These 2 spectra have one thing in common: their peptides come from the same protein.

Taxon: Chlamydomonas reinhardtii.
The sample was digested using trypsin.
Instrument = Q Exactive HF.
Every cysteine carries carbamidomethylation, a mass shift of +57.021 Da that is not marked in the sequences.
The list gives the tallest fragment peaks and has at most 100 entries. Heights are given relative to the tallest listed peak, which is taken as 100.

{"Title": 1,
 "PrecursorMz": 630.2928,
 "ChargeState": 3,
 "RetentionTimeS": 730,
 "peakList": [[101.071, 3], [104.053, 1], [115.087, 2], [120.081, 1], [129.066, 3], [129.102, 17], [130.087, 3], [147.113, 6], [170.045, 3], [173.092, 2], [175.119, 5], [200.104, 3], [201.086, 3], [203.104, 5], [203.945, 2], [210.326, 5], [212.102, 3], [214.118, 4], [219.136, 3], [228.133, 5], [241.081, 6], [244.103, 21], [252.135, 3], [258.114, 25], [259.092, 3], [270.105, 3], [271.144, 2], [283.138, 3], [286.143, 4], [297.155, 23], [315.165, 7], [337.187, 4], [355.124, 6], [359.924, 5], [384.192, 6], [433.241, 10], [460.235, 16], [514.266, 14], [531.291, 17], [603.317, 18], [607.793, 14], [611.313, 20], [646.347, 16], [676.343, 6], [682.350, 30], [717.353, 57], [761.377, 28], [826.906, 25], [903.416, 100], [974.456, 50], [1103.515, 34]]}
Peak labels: 903.416 y_8, 717.353 y_6, 974.456 y_9, 297.155 b_4-18, 531.291 y_4, 129.102 y_1-18, 514.266 y_4-17, 315.165 b_4, 147.113 y_1, 241.081 int. EE-18, 228.133 b_3, 214.118 int. VGG, 201.086 int. EA, 129.066 b_2, 259.092 int. EE, 130.087 y_1-17, 101.071 a_2, 173.092 int. EA-28
Top candidate: GAVSVGGEEEAGEGEQQQK
How sure: 90%
Could also be: none in contention

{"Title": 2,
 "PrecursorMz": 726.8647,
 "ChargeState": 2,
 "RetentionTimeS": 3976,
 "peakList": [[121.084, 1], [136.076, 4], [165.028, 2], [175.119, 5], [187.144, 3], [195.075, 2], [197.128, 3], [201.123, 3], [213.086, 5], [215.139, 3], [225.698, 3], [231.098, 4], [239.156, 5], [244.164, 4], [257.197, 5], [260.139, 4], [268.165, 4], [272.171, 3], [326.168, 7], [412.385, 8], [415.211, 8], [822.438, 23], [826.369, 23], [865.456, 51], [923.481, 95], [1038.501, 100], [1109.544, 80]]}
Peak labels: 1038.501 y_8, 923.481 y_7, 1109.544 y_9, 822.438 y_6, 415.211 b_4, 326.168 b_3-18, 213.086 b_2-18, 175.119 y_1, 231.098 b_2, 136.076 Imm-Y, 187.144 int. TL-28, 215.139 int. TL, 197.128 int. TL-18
Top candidate: ETLADTYEELIR
How sure: 99%
Could also be: none in contention

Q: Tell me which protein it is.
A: Uncharacterized protein (CHLRE_06g278169v5, A8J927).

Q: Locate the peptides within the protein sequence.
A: ETLADTYEELIR (139-150), GAVSVGGEEEAGEGEQQQK (459-477).

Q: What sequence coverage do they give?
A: 31 of 505 residues covered (6%).